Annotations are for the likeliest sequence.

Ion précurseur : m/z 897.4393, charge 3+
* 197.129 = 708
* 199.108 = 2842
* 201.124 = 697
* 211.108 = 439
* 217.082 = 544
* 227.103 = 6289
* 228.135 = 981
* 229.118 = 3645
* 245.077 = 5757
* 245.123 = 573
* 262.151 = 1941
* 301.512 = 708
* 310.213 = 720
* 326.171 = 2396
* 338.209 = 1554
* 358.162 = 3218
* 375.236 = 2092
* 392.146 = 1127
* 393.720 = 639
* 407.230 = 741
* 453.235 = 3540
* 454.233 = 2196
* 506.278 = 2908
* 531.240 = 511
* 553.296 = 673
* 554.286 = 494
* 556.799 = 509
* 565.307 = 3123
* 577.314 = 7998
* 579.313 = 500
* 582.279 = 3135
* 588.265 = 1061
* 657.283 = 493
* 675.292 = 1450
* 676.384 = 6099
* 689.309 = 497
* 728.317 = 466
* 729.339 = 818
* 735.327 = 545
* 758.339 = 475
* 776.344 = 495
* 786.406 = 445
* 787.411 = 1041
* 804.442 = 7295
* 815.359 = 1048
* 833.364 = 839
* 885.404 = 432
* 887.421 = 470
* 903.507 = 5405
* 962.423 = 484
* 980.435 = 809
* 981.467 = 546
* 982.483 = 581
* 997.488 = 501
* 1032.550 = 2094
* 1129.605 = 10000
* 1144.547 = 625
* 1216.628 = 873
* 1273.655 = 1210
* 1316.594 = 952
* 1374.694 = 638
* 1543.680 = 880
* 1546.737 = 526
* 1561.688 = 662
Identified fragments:
  262.151 y2 +SR
  375.236 y3 +L
  506.278 y4 +M
  577.314 y5 +A
  676.384 y6 +V
  804.442 y7 +Q
  903.507 y8 +V
  1032.550 y9 +E
  1129.605 y10 +P
  565.307 y10^2+
  1216.628 y11 +S
  1273.655 y12 +G
  1374.694 y13 +T
  1546.737 y15 +GD
  981.467 y19^2+
  338.209 b3 +[Gln->pyro-Glu]-QII
  453.235 b4 +D
  582.279 b5 +E
  729.339 b6 +F
  887.421 b8 +GT
  1144.547 b10 +KE
  1316.594 b12 +GD
  1561.688 b15 +TGS
  245.123 y2-NH3
  787.411 y7-NH3
  393.720 y7-H2O^2+
  556.799 y10-NH3^2+
  997.488 b9-H2O
  1543.680 b15-H2O
  885.404 b17-H2O^2+
  197.129 a2
  310.213 a3
  554.286 a5
  199.108 int. PE-CO
  201.124 int. LS
  217.082 int. DT
  227.103 int. PE
  228.135 int. VQ
  229.118 int. ID
  245.077 int. DE
  326.171 int. PEV
  358.162 int. IDE
  392.146 int. DEF
  553.296 int. PEVQV
First choice: [Gln->pyro-Glu]-QIIDEFGTKEGDTGSPEVQVAMLSR
Confidence: confident
Competing matches: n/a
Elemental formula: C115H184N30O42S; Precursor error: +2.1 ppm; Explained intensity: 87%; Cleavages seen: 18 of 24; Precursor neutral mass: 2689.296 Da

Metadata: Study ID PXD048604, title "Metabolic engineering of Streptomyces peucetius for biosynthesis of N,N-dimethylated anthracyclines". Source organism: Streptomyces peucetius subsp. caesius. Protein digestion was performed with trypsin. The instrument in this experiment was Q Exactive HF; ions were fragmented by HCD.